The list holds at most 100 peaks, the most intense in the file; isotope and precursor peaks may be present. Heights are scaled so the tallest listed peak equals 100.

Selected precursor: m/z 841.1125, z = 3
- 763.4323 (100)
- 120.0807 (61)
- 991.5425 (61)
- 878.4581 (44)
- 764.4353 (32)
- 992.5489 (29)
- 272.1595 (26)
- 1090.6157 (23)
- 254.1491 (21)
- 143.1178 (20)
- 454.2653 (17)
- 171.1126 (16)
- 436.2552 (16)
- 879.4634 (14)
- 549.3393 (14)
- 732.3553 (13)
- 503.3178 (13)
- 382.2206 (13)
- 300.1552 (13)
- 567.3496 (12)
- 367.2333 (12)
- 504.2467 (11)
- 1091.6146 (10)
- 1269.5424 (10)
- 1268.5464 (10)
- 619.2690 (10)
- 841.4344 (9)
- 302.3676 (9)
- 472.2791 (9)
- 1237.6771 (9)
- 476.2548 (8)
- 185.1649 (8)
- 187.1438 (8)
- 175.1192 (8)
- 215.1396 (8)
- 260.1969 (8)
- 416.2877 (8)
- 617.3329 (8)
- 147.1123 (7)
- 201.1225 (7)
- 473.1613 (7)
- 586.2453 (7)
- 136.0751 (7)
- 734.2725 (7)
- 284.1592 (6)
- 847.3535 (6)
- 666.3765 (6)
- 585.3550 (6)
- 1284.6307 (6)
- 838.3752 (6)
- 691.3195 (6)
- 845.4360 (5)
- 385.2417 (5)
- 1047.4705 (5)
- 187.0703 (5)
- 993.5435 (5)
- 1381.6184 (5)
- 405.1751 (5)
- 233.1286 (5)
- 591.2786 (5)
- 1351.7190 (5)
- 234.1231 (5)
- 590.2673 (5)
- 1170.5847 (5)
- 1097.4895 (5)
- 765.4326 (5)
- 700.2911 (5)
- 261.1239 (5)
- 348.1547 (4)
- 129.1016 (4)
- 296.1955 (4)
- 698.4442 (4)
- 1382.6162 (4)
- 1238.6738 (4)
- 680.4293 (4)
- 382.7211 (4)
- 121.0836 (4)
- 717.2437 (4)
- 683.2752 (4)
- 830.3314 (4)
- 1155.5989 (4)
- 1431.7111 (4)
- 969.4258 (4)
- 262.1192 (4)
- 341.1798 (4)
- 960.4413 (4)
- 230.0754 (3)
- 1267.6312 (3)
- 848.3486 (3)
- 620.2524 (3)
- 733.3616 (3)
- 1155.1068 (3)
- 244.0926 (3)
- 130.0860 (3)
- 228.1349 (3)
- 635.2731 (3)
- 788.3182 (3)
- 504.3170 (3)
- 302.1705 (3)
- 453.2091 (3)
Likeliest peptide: AVTLSILNDNENFVLDPYSGVIK
Confidence in the match: 99%
Precursor error: +1.8 ppm
Explained intensity: 74%
Precursor neutral mass: 2520.316 Da
Residues whose order the peaks leave open: A1-V2, N8-E11, G20-V21
Matched peaks:
m/z 120.08: immonium F
m/z 121.08: immonium F iso1
m/z 129.10: y1-H2O
m/z 130.09: y1-NH3
m/z 136.08: immonium Y
m/z 143.12: a2
m/z 147.11: y1
m/z 171.11: b2
m/z 187.14: internal-TL-CO
m/z 201.12: internal-VT
m/z 215.14: internal-TL
m/z 228.13: internal-LN
m/z 230.08: internal-ND
m/z 233.13: internal-PY-CO
m/z 234.12: internal-NF-CO
m/z 244.09: internal-NE
m/z 254.15: b3-H2O
m/z 260.20: y2
m/z 261.12: internal-PY
m/z 262.12: internal-NF
m/z 272.16: b3
m/z 284.16: internal-TLS-H2O
m/z 302.17: internal-TLS
m/z 348.15: internal-PYS
m/z 367.23: b4-H2O
m/z 382.22: y7++
m/z 382.72: y7++ iso1
m/z 385.24: b4
m/z 405.18: internal-PYSG
m/z 416.29: y4
m/z 454.27: b5-H2O
m/z 472.28: b5
m/z 473.16: internal-NDNE
m/z 503.32: y5
m/z 504.25: internal-PYSGV
m/z 504.32: y5 iso1
m/z 567.35: b6-H2O
m/z 585.36: b6
m/z 617.33: internal-PYSGVI
m/z 666.38: y6
m/z 680.43: b7-H2O
m/z 698.44: b7
m/z 763.43: y7
m/z 764.44: y7 iso1
m/z 765.43: y7 iso2
m/z 878.46: y8
m/z 879.46: y8 iso1
m/z 991.54: y9
m/z 992.55: y9 iso1
m/z 993.54: y9 iso2
m/z 1090.62: y10
m/z 1091.61: y10 iso1
m/z 1170.58: b11
m/z 1237.68: y11
m/z 1238.67: y11 iso1
m/z 1267.63: b12-NH3
m/z 1284.63: b12
m/z 1351.72: y12
m/z 1431.71: b13

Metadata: Species listed for the study: Mus musculus and Rattus norvegicus. Conditions of this sample: material: brain membrane fraction; treatment: none (input membranes); method: Q Exactive HF-X, HCD top25. Digestion: trypsin. Fragmentation was done with HCD.